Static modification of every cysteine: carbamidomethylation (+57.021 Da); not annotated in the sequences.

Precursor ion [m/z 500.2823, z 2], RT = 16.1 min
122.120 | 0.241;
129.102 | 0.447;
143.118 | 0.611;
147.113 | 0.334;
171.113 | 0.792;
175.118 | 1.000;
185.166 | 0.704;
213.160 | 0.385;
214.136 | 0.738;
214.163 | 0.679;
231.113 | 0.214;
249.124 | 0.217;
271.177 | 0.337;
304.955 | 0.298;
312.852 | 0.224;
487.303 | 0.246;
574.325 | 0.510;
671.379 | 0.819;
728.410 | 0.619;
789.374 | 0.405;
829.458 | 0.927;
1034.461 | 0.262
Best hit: VATGPSIQAR
Reliability: 99%
Modified residues: none
Elemental formula: C42H74N14O14
Theoretical neutral mass: 998.5509 Da
Precursor error: -0.8 ppm
Cleavages seen: 6 of 9
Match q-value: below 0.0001
Protein match: ESX-1 secretion-associated protein EspI (espI, P9WJC5)
Stretches of unproven order: V1-A2, I7-A9
What each peak is: 175.12 is y1, 487.30 is y4, 574.33 is y5, 671.38 is y6, 728.41 is y7, 829.46 is y8, 171.11 is b2, 143.12 is a2

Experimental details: Derived from Mycobacterium tuberculosis. Sample conditions: material: cells; medium: Middlebrook 7H9 with OADC; extract: whole-cell lysate, in-gel trypsin digest. Proteins were subjected to digestion with trypsin. Acquisition was done on Q Exactive.